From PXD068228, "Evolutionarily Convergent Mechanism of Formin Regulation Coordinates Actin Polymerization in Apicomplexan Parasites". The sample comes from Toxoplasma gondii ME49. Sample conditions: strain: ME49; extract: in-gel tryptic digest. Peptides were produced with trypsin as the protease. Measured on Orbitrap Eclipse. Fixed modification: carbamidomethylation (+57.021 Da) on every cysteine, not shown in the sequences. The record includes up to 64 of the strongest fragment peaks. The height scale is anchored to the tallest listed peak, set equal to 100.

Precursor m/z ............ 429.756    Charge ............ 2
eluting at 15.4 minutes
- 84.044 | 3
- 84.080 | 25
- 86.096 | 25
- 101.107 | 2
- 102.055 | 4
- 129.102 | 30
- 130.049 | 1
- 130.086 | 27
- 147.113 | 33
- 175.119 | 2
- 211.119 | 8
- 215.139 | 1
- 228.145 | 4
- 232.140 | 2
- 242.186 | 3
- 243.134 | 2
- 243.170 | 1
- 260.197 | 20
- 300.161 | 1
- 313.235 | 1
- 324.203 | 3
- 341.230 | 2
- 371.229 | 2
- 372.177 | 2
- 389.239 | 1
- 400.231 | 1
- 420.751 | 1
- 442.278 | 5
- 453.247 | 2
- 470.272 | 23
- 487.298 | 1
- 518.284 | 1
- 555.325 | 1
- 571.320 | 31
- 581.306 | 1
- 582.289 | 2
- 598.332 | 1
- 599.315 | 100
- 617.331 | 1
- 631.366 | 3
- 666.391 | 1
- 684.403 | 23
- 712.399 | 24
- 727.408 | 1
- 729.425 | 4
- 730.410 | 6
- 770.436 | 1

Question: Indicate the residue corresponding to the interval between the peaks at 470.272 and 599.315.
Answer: The distance between the peaks is 129.043, which fits the residue mass of glutamate (E), 129.043.

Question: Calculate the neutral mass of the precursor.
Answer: 857.497 Da. Working: subtract the proton mass 1.00728 from the m/z, then multiply by 2.

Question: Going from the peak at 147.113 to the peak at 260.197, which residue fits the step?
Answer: Taking the difference yields 113.084, in agreement with leucine or isoleucine (L/I), residue mass 113.084.

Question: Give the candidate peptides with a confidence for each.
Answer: {"ARLEELK": 0.99}

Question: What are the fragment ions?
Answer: 147.113 (y1); 260.197 (y2); 389.239 (y3); 518.284 (y4); 631.366 (y5); 228.145 (b2); 341.230 (b3); 470.272 (b4); 599.315 (b5); 300.161 (b5^2); 712.399 (b6); 129.102 (y1-H2O); 130.086 (y1-NH3); 242.186 (y2-H2O); 243.170 (y2-NH3); 371.229 (y3-H2O); 770.436 (y6-NH3); 211.119 (b2-NH3); 324.203 (b3-NH3); 453.247 (b4-NH3); 581.306 (b5-H2O); 582.289 (b5-NH3); 313.235 (a3); 442.278 (a4); 571.320 (a5); 684.403 (a6); 420.751 (precursor-H2O^2); 215.139 (int(LE-CO)); 243.134 (int(LE)); 372.177 (int(LEE)); 84.044 (Imm-E-H2O); 84.080 (Imm-K-NH3); 86.096 (Imm-L/I); 101.107 (Imm-K); 102.055 (Imm-E)